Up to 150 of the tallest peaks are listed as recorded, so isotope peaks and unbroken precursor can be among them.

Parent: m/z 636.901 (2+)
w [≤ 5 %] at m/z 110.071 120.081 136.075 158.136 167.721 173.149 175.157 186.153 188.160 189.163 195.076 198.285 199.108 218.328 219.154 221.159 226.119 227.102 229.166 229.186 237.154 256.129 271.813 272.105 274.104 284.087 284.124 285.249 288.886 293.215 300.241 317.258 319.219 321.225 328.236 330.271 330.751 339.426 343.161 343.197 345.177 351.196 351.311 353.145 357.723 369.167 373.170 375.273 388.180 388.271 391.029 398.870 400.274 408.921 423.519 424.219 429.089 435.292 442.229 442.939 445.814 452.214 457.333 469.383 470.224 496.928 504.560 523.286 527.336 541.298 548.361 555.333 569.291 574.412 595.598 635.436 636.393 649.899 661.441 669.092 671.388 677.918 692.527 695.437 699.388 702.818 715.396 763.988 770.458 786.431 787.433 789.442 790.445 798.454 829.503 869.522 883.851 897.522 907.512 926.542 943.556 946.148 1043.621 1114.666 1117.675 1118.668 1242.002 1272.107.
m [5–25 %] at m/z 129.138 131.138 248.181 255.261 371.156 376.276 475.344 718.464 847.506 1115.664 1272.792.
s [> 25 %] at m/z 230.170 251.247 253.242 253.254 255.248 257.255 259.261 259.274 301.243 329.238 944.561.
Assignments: 376.276 -> y(1) +K(tmt), 475.344 -> y(2) +V, 574.412 -> y(3) +V, 661.441 -> y(4) +S, 718.464 -> y(5) +G, 847.506 -> y(6) +E, 944.561 -> y(7) +P, 329.238 -> b(1) +(tmt)-V, 555.333 -> b(3) +PE, 699.388 -> b(5) +GS, 798.454 -> b(6) +V, 897.522 -> b(7) +V, 457.333 -> y(2)-H2O, 829.503 -> y(6)-H2O, 926.542 -> y(7)-H2O, 301.243 -> a(1), 527.336 -> a(3), 671.388 -> a(5), 770.458 -> a(6), 869.522 -> a(7), 1272.792 -> precursor, 274.104 -> int(EGS), 284.124 -> int(PEG), 343.197 -> int(GSVV), 371.156 -> int(PEGS), 373.170 -> int(EGSV), 470.224 -> int(PEGSV), 569.291 -> int(PEGSVV), 230.170 -> intact tag, 129.138 -> reporter ion, 131.138 -> reporter ion
Suggested sequence: (tmt)-VPEGSVVK(tmt) (99%)
Calculated monoisotopic mass: 1271.7855 Da | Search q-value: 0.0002 | Species: Mytilus galloprovincialis | Observed mass: 1271.787 Da

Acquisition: The origin of the sample is Mytilus galloprovincialis. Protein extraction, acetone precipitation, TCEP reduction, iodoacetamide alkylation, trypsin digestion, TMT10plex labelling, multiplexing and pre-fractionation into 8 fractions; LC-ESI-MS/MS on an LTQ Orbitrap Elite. Sample details: material: oocytes; multiplexed conditions: seawater control, DMSO 1.5 M, ethylene glycol 1.5 M, each cryoprotectant with flash freezing or monitored slow freezing; fraction: 7. Proteins were cut into peptides with trypsin. Spectra from LTQ Orbitrap Elite.